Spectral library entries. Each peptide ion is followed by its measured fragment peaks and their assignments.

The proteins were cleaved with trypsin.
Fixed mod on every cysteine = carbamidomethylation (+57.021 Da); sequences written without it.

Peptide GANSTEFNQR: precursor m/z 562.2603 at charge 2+
84.081 7
86.096 26
87.055 82 immonium N
88.039 11
101.071 57 a2
102.055 5 immonium E
120.080 6 immonium F
129.066 60 b2
129.102 11
130.086 6
141.102 21
147.113 17
157.061 15
157.096 5
159.091 5
171.075 5
174.087 16 int. NS-CO
175.119 27 y1
184.071 6 int. NS-H2O
185.091 5
186.087 10 int. AN
198.088 7
202.082 29 int. NS
243.109 24 b3
248.160 9
262.140 78
267.108 7
268.091 5
272.175 22
282.106 5
285.119 16
286.150 9 y2-NH3
300.171 17
302.110 5
303.177 14 y2
312.130 7 b4-H2O
330.140 9 b4
386.165 5
388.687 7 y6-H2O^2
396.150 8
400.194 12 y3-NH3
415.193 12
417.220 41 y3
418.218 6
423.199 9
448.219 33
466.713 8
480.714 7
489.221 6 y8-H2O^2
547.265 7 y4-NH3
564.288 100 y4
675.323 10 y5-H2O
676.310 7 y5-NH3
693.331 87 y5
777.361 7
794.378 78 y6
845.392 17
863.406 7 y7-H2O
864.382 6 y7-NH3
881.411 52 y7
891.401 10
892.380 5
978.423 11 y8-NH3
995.451 13 y8
Certainty: 0.99

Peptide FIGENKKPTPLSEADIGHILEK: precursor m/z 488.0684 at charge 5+
171.076 7
171.113 5 int. IG
183.077 2
183.149 16 int. PL-CO
187.071 12 int. GE
189.087 22 int. SE-CO
195.088 9 int. GH
199.108 8 int. PT
201.123 12 int. LS
211.144 6 int. PL
217.082 27 int. SE
226.119 4
227.102 7
233.165 100 a2
234.145 4
240.134 5
251.151 4 int. HI
258.145 11 y2-H2O
261.159 22 b2
276.155 11 y2
288.120 4 int. SEA
298.139 10
308.171 15 int. IGH
318.181 2 b3
318.687 2
321.177 10
332.163 2
385.135 2
389.239 13 y3
403.145 8 int. SEAD
421.257 8 int. IGHI
423.198 2 int. DIGH
452.217 20
454.226 5
469.277 6
494.235 3
502.324 11 y4
508.275 2
536.284 4
539.318 7
543.259 2 b5-H2O
550.298 7
565.301 15
577.280 7
607.319 5
636.366 3
639.385 8 y5
642.324 7
696.404 36 y6
708.327 5
710.314 2
712.370 21
737.393 7
749.450 9
755.403 12
809.487 11 y7
823.396 2
834.445 2
849.444 4
922.504 2
924.515 9 y8
965.543 6
995.550 13 y9
1052.573 2
Certainty: 0.99

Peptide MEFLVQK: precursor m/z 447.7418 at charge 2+
69.070 3
70.065 49
72.081 35 immonium V
73.047 3
74.060 9
84.044 17 immonium E-H2O
84.081 25 immonium K-NH3
86.096 100 immonium L/I
87.044 8
89.060 2
91.057 16
93.054 3
98.984 18
101.071 20 immonium Q
102.055 10 immonium E
104.053 69 immonium M
110.071 8
120.081 42 immonium F
129.102 28 y1-H2O
130.086 8 y1-NH3
136.076 11
147.113 17 y1
149.023 6
157.133 3
167.055 8
170.062 3
173.128 10
177.102 3
188.074 22
208.953 13
210.951 4
215.139 6
221.128 67
225.043 3
228.133 4 int. VQ
233.095 31 a2
233.129 3
233.165 9 int. FL-CO
240.134 3
257.161 11 y2-H2O
258.144 14 y2-NH3
260.197 3
261.090 19 b2
261.121 6
261.159 9 int. FL
267.117 3
275.171 13 y2
277.119 4 int. EF
320.920 3
359.028 4
360.028 7
361.026 25
363.025 3
370.244 3
372.192 3 int. EFL-H2O
374.240 10 y3
389.181 19
390.199 4 int. EFL
408.159 3 b3
487.323 7 y4
514.309 3
551.319 3
634.390 9 y5
648.370 16
Certainty: 0.99